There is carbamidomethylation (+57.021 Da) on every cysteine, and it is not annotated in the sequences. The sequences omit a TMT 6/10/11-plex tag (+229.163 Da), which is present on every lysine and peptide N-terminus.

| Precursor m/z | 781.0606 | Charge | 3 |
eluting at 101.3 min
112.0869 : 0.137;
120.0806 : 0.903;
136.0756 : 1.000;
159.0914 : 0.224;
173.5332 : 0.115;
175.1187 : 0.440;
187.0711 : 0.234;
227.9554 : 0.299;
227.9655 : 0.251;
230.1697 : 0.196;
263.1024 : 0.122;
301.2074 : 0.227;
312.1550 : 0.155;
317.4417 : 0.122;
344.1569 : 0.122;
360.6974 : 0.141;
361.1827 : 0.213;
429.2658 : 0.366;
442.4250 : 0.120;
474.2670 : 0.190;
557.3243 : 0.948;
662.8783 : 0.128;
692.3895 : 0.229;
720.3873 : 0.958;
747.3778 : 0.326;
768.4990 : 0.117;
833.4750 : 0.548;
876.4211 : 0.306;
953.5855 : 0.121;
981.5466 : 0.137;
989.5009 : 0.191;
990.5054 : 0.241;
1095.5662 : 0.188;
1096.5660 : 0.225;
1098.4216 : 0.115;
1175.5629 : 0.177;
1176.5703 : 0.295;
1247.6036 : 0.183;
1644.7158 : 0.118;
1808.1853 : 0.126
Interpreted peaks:
y1 +R 175.1187
y3 +GE 361.1827
y4 +L 474.2670
y6 +SW 747.3778
y7 +E 876.4211
y8 +I 989.5009
y10 +GE 1175.5629
b1 +A 301.2074
b2 +Q 429.2658
b3 +Q 557.3243
b4 +Y 720.3873
b5 +L 833.4750
b7 +FD 1095.5662
y3-NH3 344.1569
a4 692.3895
internal-DA 187.0711
internal-FD 263.1024
immonium R-NH3 112.0869
immonium F 120.0806
immonium Y 136.0756
immonium W 159.0914
cleaved tag 230.1697
b7 M+1 1096.5660
Potential peptides: {"AQQYLFDAGEIESWLGER": "confident, 99%"}
Mods: only the fixed ones; Mass error: +0.5 ppm; Cleavages seen: 13 of 17; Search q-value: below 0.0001; Protein match: Karst, isoform E (kst, A8JNJ6); Location: 1766-1783; Organism: Drosophila melanogaster; Order taken from the database: F6-D7, G9-E10, S13-W14, G16-E17

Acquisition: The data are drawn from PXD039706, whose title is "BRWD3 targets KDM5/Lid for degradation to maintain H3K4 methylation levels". The biological source of the sample is Drosophila melanogaster. Recorded for this sample: material: embryos; time: 18-24 h after egg laying; extract: anti-HA immunoprecipitation; mixed conditions: BRWD3-HA IP and Oregon-R control IP, 3 replicates each. The proteins had been digested by trypsin. Data were collected with HCD fragmentation on Orbitrap Fusion.